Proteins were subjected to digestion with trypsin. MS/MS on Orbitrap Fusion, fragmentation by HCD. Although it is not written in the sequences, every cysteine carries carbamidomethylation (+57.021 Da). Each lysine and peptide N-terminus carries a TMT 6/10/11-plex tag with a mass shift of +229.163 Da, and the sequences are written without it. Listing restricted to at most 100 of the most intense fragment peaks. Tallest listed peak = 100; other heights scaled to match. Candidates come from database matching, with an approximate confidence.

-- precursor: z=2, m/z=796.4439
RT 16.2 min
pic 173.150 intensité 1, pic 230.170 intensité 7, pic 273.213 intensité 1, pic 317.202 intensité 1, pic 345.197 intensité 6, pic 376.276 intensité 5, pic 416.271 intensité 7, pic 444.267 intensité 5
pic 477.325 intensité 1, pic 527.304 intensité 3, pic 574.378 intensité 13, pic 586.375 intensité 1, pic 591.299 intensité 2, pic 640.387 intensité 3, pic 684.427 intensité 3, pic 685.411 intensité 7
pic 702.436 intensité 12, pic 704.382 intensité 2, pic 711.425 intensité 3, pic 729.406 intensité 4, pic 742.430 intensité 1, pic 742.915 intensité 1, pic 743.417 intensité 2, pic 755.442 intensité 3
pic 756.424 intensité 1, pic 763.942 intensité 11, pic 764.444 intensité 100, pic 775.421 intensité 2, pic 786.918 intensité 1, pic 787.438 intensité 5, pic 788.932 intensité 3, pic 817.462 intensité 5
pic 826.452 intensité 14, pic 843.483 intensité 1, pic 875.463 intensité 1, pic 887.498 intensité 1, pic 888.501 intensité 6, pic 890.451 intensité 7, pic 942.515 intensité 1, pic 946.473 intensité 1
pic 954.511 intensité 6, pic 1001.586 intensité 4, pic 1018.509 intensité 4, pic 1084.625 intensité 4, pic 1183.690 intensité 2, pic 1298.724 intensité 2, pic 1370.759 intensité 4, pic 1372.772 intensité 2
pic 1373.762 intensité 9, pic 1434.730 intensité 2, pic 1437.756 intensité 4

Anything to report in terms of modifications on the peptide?
Yes, it carries oxidation on M3.

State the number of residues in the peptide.
Its length is 10 residues.

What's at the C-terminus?
Lysine [K].

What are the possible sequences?
DVM[+15.9949]LADQPTK
Posterior probability: 99%

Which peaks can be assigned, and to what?
230.17	tag ion
317.20	a1
345.20	b1
376.28	y1
416.27	a2
444.27	b2
477.33	y2
527.30	b3-64
574.38	y3
591.30	b3
640.39	b4-64
684.43	y4-18
685.41	y4-17
702.44	y4
704.38	b4
711.43	b5-64
764.44	p-64(2+)
775.42	b5
787.44	p-18(2+)
817.46	y5
826.45	b6-64
888.50	y6
890.45	b6
954.51	b7-64
1001.59	y7
1018.51	b7
1084.63	y8-64
1183.69	y9-64

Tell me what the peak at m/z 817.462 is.
Peak m/z 817.462 -> y5: the last 5 residues (DQPTK), charge 1+.

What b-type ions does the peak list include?
b1, b2, b3, b4, b5, b6 and b7.